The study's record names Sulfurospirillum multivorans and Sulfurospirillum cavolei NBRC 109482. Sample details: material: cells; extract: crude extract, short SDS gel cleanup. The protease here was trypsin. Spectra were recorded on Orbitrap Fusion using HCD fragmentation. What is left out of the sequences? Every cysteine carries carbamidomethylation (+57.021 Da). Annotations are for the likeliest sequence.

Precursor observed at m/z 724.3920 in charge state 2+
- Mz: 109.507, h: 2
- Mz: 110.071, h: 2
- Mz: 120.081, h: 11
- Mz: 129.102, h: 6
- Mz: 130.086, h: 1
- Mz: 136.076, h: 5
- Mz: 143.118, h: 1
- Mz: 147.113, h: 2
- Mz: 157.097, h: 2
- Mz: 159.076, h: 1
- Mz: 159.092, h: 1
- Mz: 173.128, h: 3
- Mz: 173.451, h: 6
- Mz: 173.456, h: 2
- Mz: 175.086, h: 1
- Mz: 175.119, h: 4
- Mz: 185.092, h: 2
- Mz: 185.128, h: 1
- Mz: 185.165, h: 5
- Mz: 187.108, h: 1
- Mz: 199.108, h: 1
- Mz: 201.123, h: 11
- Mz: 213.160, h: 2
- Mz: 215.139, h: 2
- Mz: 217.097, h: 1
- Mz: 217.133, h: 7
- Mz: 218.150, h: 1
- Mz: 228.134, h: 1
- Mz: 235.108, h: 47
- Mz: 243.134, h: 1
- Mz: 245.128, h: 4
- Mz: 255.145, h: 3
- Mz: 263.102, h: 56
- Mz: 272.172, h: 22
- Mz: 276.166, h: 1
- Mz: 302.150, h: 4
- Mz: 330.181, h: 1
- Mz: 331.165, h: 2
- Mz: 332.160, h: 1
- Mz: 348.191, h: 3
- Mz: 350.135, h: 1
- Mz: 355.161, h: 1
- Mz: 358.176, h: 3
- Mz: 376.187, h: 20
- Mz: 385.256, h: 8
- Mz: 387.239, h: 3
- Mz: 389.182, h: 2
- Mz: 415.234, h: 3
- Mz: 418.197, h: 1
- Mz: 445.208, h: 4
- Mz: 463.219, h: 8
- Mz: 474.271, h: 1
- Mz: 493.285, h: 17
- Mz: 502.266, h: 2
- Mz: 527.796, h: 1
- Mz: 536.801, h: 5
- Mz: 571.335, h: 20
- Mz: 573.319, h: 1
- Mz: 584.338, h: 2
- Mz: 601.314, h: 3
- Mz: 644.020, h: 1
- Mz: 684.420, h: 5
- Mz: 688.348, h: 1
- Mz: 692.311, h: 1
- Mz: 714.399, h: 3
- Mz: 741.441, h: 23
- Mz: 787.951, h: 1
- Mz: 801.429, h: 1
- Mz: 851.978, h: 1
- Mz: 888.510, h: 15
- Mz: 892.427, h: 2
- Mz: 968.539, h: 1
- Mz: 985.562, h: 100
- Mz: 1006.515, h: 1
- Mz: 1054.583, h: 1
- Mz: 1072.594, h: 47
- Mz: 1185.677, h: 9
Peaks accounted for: y1 (175.119) | y2 (272.172) | y3 (385.256) | y4 (571.335) | y5 (684.420) | y6 (741.441) | y7 (888.510) | y8 (985.562) | y8++ (493.285) | y9 (1072.594) | y9++ (536.801) | y10 (1185.677) | b2 (263.102) | b3 (376.187) | b4 (463.219) | y2-NH3 (255.145) | y8-NH3 (968.539) | y9-H2O (1054.583) | y9-H2O++ (527.796) | y10-H2O++ (584.338) | b3-H2O (358.176) | b4-H2O (445.208) | a2 (235.108) | a3 (348.191) | internal-SP-CO (157.097) | internal-LS-CO (173.128) | internal-SP (185.092) | internal-LS (201.123) | internal-PF-CO (217.133) | internal-PF (245.128) | internal-PFG (302.150) | internal-SPF (332.160) | internal-SPFG (389.182) | internal-PFGI (415.234) | internal-PFGIW (601.314) | internal-PFGIWI (714.399) | Imm-F (120.081) | Imm-W (159.092)
Interpretation: DFLSPFGIWIPR [99%]
Calculated monoisotopic mass: 1446.7660 Da | Precursor mass error: +2.4 ppm | Explained intensity: 87% | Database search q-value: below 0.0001 | Measured neutral mass: 1446.769 Da